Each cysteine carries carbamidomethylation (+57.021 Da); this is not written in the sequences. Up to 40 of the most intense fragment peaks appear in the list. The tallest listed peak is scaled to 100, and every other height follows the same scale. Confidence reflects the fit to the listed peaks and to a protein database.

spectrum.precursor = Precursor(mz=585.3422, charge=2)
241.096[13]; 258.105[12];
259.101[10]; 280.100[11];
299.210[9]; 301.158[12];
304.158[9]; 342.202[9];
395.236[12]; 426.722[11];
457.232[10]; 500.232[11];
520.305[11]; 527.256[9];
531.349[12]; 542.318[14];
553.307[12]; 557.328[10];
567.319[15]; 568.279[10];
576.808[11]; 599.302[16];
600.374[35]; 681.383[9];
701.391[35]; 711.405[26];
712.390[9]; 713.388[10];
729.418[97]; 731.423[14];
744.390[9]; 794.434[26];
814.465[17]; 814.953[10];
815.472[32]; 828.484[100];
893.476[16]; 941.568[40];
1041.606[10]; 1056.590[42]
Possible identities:
- LDIVEAAITPK [confident, 99%]
Elemental formula: C53H92N12O17 | Calculated mass: 1168.6703 Da | Mass error: -0.4 ppm | Share of listed intensity explained: 47% | Source protein: Methionine-gamma-lyase (SAMN05444388_106131, A0A1M5Q035) | Taxon: Flavobacterium johnsoniae | Observed mass: 1168.670 Da | Stretches of unproven order: I8-K11
Assigned peaks:
600.374,y6
729.418,y7
828.484,y8
941.568,y9
1056.590,y10
342.202,b3
712.390,b7
711.405,y7-H2O
457.232,internal DIVE

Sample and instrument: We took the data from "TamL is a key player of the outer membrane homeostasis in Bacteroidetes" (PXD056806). Species of origin: Flavobacterium johnsoniae. Experimental condition: medium: CYE medium. Proteins were subjected to digestion with trypsin. Mass spectrometer: timsTOF Pro.